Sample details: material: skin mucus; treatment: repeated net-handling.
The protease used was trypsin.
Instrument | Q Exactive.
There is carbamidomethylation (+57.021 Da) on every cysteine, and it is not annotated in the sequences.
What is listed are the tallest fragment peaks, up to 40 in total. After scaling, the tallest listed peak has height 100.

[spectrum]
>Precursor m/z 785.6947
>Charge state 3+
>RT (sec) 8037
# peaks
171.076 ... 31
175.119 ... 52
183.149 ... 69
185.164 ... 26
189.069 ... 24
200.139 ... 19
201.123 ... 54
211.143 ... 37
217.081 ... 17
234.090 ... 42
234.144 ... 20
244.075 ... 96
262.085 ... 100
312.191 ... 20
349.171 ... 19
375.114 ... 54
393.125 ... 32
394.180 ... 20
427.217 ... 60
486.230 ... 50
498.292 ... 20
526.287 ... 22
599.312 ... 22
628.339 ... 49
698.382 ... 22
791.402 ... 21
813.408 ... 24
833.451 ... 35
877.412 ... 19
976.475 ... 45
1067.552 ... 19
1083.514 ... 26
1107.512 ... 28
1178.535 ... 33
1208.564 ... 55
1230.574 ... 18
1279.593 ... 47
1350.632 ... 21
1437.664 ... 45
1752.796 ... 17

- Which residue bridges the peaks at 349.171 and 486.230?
  The two peaks differ by 137.059; this matches histidine (H), residue mass 137.059.

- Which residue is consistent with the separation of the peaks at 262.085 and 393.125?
  The difference is 131.040, which corresponds to methionine (M), residue mass 131.040.

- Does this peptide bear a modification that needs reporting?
  None to report.

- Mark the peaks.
  234.144: y2
349.171: y3
486.230: y4
599.312: y5
698.382: y6
813.408: y7
976.475: y8
1107.512: y9
1208.564: y10
1279.593: y11
1350.632: y12
1437.664: y13
1752.796: y16
262.085: b2
393.125: b3
244.075: b2-18
375.114: b3-18
234.090: a2
183.149: internal-PI-28
211.143: internal-PI
217.081: internal-TD
312.191: internal-PIT
427.217: internal-PITD
526.287: internal-PITDV

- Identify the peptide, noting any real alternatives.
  {"CTMPITDVSAATMYDVLHDSK": "99%"}

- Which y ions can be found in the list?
  y2, y3, y4, y5, y6, y7, y8, y9, y10, y11, y12, y13 and y16.

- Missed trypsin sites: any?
  No missed sites.

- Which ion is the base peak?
  m/z 262.085 = b2; the first 2 residues (CT), charge 1+.